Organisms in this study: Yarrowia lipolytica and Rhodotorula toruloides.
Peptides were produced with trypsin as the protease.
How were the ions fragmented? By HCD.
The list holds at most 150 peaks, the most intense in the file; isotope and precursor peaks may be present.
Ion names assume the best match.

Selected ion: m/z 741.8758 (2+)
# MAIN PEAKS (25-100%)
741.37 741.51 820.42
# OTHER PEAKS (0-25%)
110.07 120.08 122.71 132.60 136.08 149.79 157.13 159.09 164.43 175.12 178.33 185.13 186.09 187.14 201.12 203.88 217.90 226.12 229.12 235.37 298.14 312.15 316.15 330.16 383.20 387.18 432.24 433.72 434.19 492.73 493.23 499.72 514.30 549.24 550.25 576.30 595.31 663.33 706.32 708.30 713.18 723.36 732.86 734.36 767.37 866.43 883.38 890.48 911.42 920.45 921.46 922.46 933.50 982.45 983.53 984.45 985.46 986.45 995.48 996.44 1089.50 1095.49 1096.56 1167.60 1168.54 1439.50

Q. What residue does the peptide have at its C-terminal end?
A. Lysine, K.

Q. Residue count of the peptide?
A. Residue count: 13.

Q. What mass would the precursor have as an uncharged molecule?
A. M = (m/z − 1.00728) × 2 = 1481.737 Da.

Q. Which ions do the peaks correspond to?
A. y4 (432.24); y5 (595.31); y6 (723.36); y7 (820.42); y8 (933.50); y9 (1096.56); y10 (1167.60); b3 (316.15); b4 (387.18); b5 (550.25); b6 (663.33); b3-H2O (298.14); internal-LA-CO (157.13); internal-LA (185.13); internal-SL (201.12); internal-PQ (226.12); internal-LD (229.12); imm. Y (136.08)

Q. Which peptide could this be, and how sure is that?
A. DSLAYLPQYGLDK [high]

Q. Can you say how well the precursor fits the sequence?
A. Calc. m/z 741.8774, error -2.1 ppm.

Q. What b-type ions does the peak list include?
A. b3, b4, b5 and b6.

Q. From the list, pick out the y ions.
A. y4, y5, y6, y7, y8, y9 and y10.